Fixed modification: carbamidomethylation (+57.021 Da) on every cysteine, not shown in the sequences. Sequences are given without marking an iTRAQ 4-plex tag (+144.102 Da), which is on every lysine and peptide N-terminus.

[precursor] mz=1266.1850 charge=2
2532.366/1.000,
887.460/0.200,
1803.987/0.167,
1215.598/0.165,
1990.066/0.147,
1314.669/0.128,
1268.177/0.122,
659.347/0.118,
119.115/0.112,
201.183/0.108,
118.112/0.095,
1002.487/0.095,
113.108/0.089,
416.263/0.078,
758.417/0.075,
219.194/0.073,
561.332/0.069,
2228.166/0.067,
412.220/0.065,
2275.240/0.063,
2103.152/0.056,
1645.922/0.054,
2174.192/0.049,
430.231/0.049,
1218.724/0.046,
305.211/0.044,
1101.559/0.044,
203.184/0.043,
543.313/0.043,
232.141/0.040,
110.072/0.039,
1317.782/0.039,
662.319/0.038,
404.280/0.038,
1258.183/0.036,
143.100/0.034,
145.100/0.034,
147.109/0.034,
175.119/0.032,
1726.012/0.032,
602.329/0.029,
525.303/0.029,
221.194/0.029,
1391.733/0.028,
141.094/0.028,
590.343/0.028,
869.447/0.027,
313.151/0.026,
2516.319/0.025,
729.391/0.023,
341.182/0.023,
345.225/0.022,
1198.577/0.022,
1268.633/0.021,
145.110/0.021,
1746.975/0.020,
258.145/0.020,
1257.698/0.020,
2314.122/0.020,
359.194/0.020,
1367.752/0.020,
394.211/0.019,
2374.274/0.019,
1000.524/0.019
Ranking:
1. SMEIPGLRAGTPYTVTLHGEVR with an M+3 precursor	low, 60%
2. DLSAAGIGLLAAATQSLSM[Oxidation]PASLGR	very low, 15%
Measured neutral mass: 2530.355 Da (M+3 peak)
Labelled peaks, taking the likeliest candidate:
110.072,imm(H)
145.110,intact tag
175.119,y1+
232.141,b1+
1257.698,b11+

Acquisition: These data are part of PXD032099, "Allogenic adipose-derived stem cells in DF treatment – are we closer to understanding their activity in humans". The sample was sourced from Homo sapiens. Sample conditions: material: wound scraping; clinical group: neuropathic diabetic foot ulcer. Protease: trypsin. Spectrometer: Q Exactive. These are deconvoluted peaks, so an ion of higher charge, the precursor included, can appear at its 1+ m/z.